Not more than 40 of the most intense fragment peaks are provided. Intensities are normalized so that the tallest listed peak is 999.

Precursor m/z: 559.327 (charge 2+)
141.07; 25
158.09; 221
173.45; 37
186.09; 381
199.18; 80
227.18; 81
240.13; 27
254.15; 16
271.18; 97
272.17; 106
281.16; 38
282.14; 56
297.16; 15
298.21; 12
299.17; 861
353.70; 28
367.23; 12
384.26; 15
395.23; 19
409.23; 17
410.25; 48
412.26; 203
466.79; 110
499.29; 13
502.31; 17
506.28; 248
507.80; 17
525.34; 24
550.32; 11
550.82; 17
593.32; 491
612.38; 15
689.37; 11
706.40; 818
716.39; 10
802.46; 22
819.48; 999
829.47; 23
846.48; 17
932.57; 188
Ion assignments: 272.17 (y2), 409.23 (y3), 506.28 (y4), 593.32 (y5), 297.16 (y5++), 706.40 (y6), 353.70 (y6++), 819.48 (y7), 410.25 (y7++), 932.57 (y8), 466.79 (y8++), 502.31 (y9++), 186.09 (b2), 299.17 (b3), 412.26 (b4), 525.34 (b5), 612.38 (b6), 846.48 (b8), 689.37 (y6-NH3), 802.46 (y7-NH3), 281.16 (b3-H2O), 282.14 (b3-NH3), 395.23 (b4-NH3), 158.09 (a2), 271.18 (a3), 384.26 (a4), 550.32 (p-H2O++), 550.82 (p-NH3++), 199.18 (internal-II-CO), 227.18 (internal-II), 298.21 (internal-AII)
Assignment: NAIIISPHPR
Assignment confidence: 99%
Chemical formula: C50H84N16O13
Calculated monoisotopic mass: 1116.6404 Da
Cleavages seen: 8 of 9
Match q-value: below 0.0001
Precursor neutral mass: 1116.639 Da
Order not fixed by the main ion series: P9-R10

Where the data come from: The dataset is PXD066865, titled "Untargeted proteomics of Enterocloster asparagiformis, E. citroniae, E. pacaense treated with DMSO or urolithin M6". Recorded for this sample: material: cell lysate; treatment: vehicle (DMSO); time: 4 h. Digested with trypsin. Instrument | Orbitrap Fusion.